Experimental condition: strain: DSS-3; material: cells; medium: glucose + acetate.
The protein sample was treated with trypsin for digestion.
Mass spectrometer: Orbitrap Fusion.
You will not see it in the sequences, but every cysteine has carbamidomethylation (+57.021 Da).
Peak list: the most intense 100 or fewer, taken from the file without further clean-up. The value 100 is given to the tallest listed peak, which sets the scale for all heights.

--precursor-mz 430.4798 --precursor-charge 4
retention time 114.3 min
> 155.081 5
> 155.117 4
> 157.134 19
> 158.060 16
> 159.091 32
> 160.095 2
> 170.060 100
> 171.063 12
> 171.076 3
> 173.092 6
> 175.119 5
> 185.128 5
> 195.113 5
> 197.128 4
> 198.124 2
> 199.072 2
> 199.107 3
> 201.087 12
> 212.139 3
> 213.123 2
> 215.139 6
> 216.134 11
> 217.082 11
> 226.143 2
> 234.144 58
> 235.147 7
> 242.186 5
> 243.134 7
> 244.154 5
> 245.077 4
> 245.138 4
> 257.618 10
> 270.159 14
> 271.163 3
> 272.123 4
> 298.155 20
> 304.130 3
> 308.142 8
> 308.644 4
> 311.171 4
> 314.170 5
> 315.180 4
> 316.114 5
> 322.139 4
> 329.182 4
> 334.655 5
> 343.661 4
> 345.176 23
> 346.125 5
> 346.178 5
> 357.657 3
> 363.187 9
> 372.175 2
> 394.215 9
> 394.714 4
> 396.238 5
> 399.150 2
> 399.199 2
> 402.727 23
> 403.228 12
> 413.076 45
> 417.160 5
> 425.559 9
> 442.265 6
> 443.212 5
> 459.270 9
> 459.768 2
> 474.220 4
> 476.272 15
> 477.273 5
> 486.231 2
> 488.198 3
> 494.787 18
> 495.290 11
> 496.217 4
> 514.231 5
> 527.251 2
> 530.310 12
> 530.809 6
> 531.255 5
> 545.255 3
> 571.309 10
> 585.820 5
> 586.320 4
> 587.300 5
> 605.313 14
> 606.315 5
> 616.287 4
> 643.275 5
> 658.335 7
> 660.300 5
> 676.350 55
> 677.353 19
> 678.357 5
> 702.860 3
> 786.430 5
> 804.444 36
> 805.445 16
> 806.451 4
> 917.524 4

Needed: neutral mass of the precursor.
Neutral mass = 4 × (m/z − 1.00728) = 1717.890 Da.

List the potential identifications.
WKTDEAAIKAELESK, 0.99

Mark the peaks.
157.134 [AI-CO internal], 159.091 [imm(W)], 160.095 [imm(W) isotope], 173.092 [y3-H2O++], 185.128 [AI internal], 199.072 [TD-H2O internal], 201.087 [EA internal], 215.139 [EL-CO internal], 216.134 [y2-H2O], 217.082 [TD internal], 234.144 [y2], 235.147 [y2 isotope], 242.186 [IK internal], 243.134 [EL internal], 245.077 [DE internal], 257.618 [b4-NH3++], 272.123 [EAA internal], 298.155 [b2-NH3], 311.171 [KAE-H2O internal], 314.170 [AEL internal], 315.180 [b2], 316.114 [DEA internal], 322.139 [b5-NH3++], 329.182 [KAE internal], 345.176 [y3-H2O], 346.125 [TDE internal], 346.178 [y3-H2O isotope], 357.657 [b6-NH3++], 363.187 [y3], 372.175 [ELE internal], 394.215 [y7-NH3++], 394.714 [y7-NH3++ isotope], 399.199 [b3-NH3], 402.727 [y7++], 403.228 [y7++ isotope], 417.160 [TDEA internal], 442.265 [IKAE internal], 443.212 [AELE internal], 459.270 [y8++], 459.768 [y8++ isotope], 474.220 [KTDE internal], 476.272 [y4], 477.273 [y4 isotope], 494.787 [y9++], 495.290 [y9++ isotope], 514.231 [b4-NH3], 530.310 [y10++], 530.809 [y10++ isotope], 531.255 [b4], 585.820 [y11-H2O++], 586.320 [y11-H2O++ isotope], 587.300 [y5-H2O], 605.313 [y5], 606.315 [y5 isotope], 643.275 [b5-NH3], 658.335 [y6-H2O], 660.300 [b5], 676.350 [y6], 677.353 [y6 isotope], 678.357 [y6 2nd isotope], 702.860 [y13++], 786.430 [y7-H2O], 804.444 [y7], 805.445 [y7 isotope], 806.451 [y7 2nd isotope], 917.524 [y8]

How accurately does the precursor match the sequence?
By calculation the m/z is 430.4794, which means an error of +0.8 ppm.

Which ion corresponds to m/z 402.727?
m/z 402.727 is labelled y7++, which refers to the last 7 residues (KAELESK), charge 2+.

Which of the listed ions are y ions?
y2, y3, y4, y5, y6, y7, y8, y9, y10 and y13.